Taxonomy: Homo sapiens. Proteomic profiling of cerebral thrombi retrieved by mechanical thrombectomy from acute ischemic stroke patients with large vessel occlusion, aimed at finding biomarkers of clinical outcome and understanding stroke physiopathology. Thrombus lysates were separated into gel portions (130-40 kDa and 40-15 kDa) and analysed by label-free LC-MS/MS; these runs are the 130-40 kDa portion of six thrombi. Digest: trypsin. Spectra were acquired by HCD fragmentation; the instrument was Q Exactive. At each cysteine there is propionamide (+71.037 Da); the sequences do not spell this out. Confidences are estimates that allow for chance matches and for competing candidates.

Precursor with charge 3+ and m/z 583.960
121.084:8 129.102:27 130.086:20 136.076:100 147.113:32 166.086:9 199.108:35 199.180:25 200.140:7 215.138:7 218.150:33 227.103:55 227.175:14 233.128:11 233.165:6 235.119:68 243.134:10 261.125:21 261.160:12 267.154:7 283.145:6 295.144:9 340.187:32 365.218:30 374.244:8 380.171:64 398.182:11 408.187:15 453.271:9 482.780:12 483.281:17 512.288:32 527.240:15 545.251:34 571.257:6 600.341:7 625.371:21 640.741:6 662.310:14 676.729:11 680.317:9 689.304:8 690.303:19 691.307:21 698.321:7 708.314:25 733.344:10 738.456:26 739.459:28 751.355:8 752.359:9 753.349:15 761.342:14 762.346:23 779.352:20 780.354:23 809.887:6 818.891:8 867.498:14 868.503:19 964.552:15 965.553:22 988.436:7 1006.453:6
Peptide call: LLETIDQLYLEYAK and a calcium ion in place of two protons (+37.947 Da), position not fixed by the fragments
Certainty: tentative, 40%
Other contenders: none close
Measured neutral mass: 1748.858 Da
Peak identities:
129.102,y1-H2O+
130.086,y1-NH3+
136.076,imm Y
147.113,y1+
199.180,a2+
200.140,y2-H2O+
218.150,y2+
227.175,b2+
753.349,y12-H2O++
762.346,y12++
809.887,y13-H2O++
818.891,y13++